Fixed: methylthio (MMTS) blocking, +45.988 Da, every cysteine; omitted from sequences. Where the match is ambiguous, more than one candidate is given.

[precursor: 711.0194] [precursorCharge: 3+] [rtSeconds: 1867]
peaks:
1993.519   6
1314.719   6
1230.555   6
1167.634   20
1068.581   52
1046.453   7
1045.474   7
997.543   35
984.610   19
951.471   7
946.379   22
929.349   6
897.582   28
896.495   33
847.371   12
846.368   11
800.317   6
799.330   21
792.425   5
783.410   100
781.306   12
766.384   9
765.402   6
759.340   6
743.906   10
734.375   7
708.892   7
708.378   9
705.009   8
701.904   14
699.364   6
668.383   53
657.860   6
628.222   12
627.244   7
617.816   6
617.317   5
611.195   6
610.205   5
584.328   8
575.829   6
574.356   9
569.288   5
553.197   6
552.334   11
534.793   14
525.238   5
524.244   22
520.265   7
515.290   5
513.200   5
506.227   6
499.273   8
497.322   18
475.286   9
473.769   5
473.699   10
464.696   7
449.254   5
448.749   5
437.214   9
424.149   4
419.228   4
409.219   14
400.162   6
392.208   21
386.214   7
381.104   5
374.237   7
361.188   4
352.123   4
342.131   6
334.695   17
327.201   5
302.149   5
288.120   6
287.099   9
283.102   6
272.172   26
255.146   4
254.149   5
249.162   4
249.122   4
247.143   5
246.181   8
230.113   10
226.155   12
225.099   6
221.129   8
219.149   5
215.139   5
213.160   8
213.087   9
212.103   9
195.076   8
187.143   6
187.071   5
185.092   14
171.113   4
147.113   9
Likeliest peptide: QTEGNDATFVATIN(+0.98)GNPKPR 99%
Molecular formula: C90H143N27O33
Monoisotopic mass: 2130.0342 Da
Error: +1.0 ppm
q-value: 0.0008
Protein: LOW QUALITY PROTEIN: titin (LOC103524768, A0A3Q0IN52)
Observed mass: 2130.036 Da
Order not fixed by the main ion series: Q1-T2, E3-D6, G15-N16, P17-K18, P19-R20
Assigned peaks: 783.410 y7 | 668.383 y6 | 1068.581 y10 | 997.543 y9 | 896.495 y8 | 272.172 y2 | 946.379 b9-H2O | 799.330 b8-H2O | 392.208 y7^2+ | 1167.634 y11 | 497.322 y4 | 334.695 y6^2+ | 534.793 y10^2+ | 226.155 PK internal | 628.222 b6-NH3 | 230.113 b2 | 743.906 y14^2+ | 708.378 y13^2+ | 766.384 y7-NH3 | 213.087 b2-NH3 | 287.099 GND internal | 212.103 b2-H2O | 221.129 TF-CO internal | 584.328 y11^2+ | 705.009 parent-H2O^3+ | 499.273 y9^2+ | 951.471 y18^2+ | 1046.453 b10-NH3 | 627.244 b6-H2O | 1314.719 y12 | 288.120 TEG internal | 657.860 y12^2+ | 187.143 TI-CO internal | 342.131 b3-NH3 | 247.143 FV internal | 449.254 y8^2+ isotope | 448.749 y8^2+ | 219.149 FV-CO internal | 513.200 b5-NH3 | 187.071 EG internal | 215.139 TI internal | 249.122 TF internal | 255.146 y2-NH3 | 419.228 ATFV internal | 249.162 y4^2+ | 171.113 VA internal

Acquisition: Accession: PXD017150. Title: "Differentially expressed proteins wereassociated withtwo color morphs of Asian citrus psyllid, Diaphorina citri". The sample derives from Diaphorina citri. The digest was prepared with trypsin. MS/MS acquired on Q Exactive.